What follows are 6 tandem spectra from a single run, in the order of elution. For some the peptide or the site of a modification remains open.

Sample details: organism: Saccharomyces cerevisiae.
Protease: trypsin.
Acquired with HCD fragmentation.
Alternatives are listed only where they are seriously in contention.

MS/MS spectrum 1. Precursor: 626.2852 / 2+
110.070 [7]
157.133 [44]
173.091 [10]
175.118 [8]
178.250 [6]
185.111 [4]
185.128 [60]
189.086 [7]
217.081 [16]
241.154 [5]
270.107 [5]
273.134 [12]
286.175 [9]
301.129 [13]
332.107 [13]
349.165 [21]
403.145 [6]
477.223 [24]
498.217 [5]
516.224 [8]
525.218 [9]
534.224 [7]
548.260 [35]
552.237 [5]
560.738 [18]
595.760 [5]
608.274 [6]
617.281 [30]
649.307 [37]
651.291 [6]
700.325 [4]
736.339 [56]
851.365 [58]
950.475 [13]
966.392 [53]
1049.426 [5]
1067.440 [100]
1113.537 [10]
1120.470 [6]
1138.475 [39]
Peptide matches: {"IATDDSTAQC[+71.0371]R": "90%"}
Peak identities:
  175.12 y1
  349.17 y2
  477.22 y3
  548.26 y4
  649.31 y5
  736.34 y6
  851.37 y7
  966.39 y8
  1067.44 y9
  534.22 y9^2
  1138.48 y10
  185.13 b2
  286.18 b3
  516.22 b5
  1049.43 y9-H2O
  525.22 y9-H2O^2
  1120.47 y10-H2O
  560.74 y10-H2O^2
  498.22 b5-H2O
  157.13 a2
  617.28 prec-H2O^2
  173.09 int(AT)
  189.09 int(ST)
  217.08 int(TD)
  332.11 int(TDD)
  403.15 int(ATDD)

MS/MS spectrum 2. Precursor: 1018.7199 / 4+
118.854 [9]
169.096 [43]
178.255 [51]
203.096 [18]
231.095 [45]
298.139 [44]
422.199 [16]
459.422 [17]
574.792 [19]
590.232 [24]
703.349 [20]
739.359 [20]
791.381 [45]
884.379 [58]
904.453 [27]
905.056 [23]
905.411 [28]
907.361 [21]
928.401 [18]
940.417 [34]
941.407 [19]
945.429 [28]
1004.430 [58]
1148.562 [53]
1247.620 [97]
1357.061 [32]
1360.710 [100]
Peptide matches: {"TEILPHVNDEVLPAEYELNQPEPEHC[+71.0371]PGPESDM[+15.9949]AGK": "60%"}
Peak identities:
  422.20 y4
  1004.43 y10
  884.38 y16^2
  231.10 b2
  1148.56 b10
  574.79 b10^2
  1247.62 b11
  1360.71 b12
  203.10 y4-NH3^2
  169.10 int(PA)
  298.14 int(PAE)

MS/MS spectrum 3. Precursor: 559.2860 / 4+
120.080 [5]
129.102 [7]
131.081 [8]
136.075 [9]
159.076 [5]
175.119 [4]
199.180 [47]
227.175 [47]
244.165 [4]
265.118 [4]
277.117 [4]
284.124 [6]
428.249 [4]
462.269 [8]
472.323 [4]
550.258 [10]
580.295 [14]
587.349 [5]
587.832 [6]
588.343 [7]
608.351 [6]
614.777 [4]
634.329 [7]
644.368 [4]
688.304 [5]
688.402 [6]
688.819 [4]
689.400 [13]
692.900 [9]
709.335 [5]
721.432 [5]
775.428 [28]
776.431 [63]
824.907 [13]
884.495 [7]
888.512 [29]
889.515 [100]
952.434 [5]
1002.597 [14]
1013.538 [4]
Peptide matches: {"SAADKIPGGNFYEYLINHPK": "90%"}
Explained intensity: 16%
Order not fixed by the main ion series: S1-A2, A3-I6, P7-Y12, I16-H18, P19-K20
Peak identities:
  244.17 y2
  608.35 y5
  721.43 y6
  884.50 y7
  1013.54 y8
  824.91 y14^2
  159.08 b2
  129.10 y1-H2O
  580.30 y9-NH3^2
  131.08 a2
  120.08 imm. F
  136.08 imm. Y

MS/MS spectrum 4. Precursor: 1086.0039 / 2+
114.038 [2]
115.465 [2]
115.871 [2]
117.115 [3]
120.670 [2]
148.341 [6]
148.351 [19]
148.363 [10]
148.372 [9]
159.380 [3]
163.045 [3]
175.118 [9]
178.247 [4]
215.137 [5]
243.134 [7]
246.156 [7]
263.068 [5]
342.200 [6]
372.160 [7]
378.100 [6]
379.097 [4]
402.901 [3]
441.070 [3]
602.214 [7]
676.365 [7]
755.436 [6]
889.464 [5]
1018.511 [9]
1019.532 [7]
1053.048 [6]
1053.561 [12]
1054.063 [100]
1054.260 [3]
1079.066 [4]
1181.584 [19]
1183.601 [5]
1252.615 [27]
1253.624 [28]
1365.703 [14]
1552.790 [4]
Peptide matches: {"EIM(+15.99)DDWLAYENVTSLEAR": "99%"}
Explained intensity: 39%
Order not fixed by the main ion series: E1-I2, M3-W6, N11-V12, T13-E16
Peak identities:
  175.12 y1
  246.16 y2
  676.37 y6
  889.46 y8
  1018.51 y9
  1181.58 y10
  1252.62 y11
  1365.70 y12
  243.13 b2
  372.16 b3-H2O
  602.21 b5-H2O
  215.14 a2
  1253.62 y11 13C

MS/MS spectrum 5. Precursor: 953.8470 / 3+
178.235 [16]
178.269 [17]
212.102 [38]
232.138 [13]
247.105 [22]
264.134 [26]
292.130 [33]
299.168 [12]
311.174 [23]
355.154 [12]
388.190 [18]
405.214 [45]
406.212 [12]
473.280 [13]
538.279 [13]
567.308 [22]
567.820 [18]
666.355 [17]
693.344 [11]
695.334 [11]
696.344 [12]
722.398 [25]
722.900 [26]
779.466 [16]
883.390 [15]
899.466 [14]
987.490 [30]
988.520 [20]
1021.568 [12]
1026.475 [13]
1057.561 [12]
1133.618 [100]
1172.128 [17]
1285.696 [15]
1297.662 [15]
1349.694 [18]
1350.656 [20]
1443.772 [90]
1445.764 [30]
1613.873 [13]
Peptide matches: {"QYLITQNGSIQGLPNVPQELKDLYK": "90%"}
Explained intensity: 55%
Order not fixed by the main ion series: Q1-Y2, I4-Q11, G12-L13, P14-V16, P17-E19, L20-K21, D22-K25
Peak identities:
  538.28 y4
  779.47 y6
  1133.62 y9
  567.31 y9^2
  1443.77 y12
  722.40 y12^2
  1613.87 y14
  292.13 b2
  405.21 b3
  388.19 b3-NH3
  987.49 b9-H2O
  264.13 a2
  212.10 int(PN)
  722.90 y12^2 13C

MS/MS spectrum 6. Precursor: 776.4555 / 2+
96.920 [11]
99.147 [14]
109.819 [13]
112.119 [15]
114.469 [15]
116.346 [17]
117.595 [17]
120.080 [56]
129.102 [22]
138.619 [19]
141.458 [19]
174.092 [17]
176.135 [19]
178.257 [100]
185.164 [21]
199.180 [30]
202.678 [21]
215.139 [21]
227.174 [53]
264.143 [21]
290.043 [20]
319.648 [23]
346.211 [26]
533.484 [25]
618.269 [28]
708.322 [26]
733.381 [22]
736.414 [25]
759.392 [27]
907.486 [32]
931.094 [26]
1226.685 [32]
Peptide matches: {"ILVYDLVFDTLIK": "90%"}
Explained intensity: 26%
Order not fixed by the main ion series: Y4-V7, F8-K13
Peak identities:
  736.41 y6
  1226.69 y10
  227.17 b2
  129.10 y1-H2O
  199.18 a2
  120.08 imm. F